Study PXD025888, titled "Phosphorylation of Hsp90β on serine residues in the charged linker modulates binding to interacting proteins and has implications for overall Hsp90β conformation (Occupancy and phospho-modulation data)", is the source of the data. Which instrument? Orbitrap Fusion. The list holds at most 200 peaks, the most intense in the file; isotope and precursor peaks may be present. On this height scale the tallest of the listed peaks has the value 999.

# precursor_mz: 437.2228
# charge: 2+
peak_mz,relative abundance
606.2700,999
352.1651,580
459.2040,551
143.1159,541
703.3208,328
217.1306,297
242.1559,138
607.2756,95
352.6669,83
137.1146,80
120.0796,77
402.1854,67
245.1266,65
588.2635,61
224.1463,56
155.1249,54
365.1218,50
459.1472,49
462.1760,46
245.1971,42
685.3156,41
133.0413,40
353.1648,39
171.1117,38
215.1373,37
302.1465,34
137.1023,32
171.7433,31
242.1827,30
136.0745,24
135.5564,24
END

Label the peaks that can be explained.
y5	606.2700
y6 2+	352.1651
y4	459.2040
a2	143.1159
y6	703.3208
internal-PF-CO	217.1306
y2	242.1559
y5 isotope	607.2756
y6 2+ isotope	352.6669
y1-H2O	137.1146
immonium F	120.0796
y3	402.1854
internal-PF	245.1266
y5-H2O	588.2635
y2-H2O	224.1463
y1	155.1249
internal-FGC[+57.0215]	365.1218
internal-PFGC[+57.0215]	462.1760
y6-H2O	685.3156
immonium C(cam)	133.0413
y6 2+ 2nd isotope	353.1648
b2	171.1117
internal-PFG	302.1465

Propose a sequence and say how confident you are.
GLPFGC[+57.0215]SK[+8.0142], probability 0.99

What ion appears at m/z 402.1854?
m/z 402.1854: y3, the last 3 residues (CSK), charge 1+.

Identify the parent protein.
Heterogeneous nuclear ribonucleoprotein H (HNRNPH1, P31943), residues 117 to 124; it is shared, with other genes numbering 2.

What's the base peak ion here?
The peak at m/z 606.2700 is the ion y5, which here means the last 5 residues (FGCSK), charge 1+.

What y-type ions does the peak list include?
y1, y2, y3, y4, y5 and y6.